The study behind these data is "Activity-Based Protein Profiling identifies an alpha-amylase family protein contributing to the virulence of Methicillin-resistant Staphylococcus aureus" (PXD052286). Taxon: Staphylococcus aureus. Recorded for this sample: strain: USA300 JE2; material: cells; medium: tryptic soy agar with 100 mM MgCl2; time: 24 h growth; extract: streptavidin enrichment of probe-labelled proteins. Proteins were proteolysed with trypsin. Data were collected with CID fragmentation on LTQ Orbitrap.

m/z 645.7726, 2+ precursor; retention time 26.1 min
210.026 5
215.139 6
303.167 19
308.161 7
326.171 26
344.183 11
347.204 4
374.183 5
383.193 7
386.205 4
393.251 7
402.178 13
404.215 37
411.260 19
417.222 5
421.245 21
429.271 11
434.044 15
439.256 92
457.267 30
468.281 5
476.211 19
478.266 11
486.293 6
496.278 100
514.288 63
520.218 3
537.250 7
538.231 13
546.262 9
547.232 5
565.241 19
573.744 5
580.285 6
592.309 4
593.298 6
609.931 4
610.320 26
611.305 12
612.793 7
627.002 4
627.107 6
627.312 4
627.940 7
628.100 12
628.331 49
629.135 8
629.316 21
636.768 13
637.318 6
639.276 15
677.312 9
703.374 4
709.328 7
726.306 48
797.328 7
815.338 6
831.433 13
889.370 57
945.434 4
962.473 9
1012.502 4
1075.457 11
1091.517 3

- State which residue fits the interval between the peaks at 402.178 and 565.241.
  The separation is 163.063, consistent with tyrosine (Y) at residue mass 163.063.

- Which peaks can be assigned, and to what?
    889.370 y7
  726.306 y6
  476.211 y4
  565.241 b5
  639.276 y5
  538.231 y8++
  402.178 b4
  636.768 precursor-H2O++
  1075.457 y8
  537.250 a5
  797.328 b7-H2O
  815.338 b7
  547.232 b5-H2O
  573.744 y9++
  374.183 a4

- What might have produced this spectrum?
  SGAWYSYN[+0.9840]GER
Estimated confidence: high, 95%

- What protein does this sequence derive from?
  Protein RecA (recA, P68845), residues 286 to 296 (other genes whose proteins hold it: 1).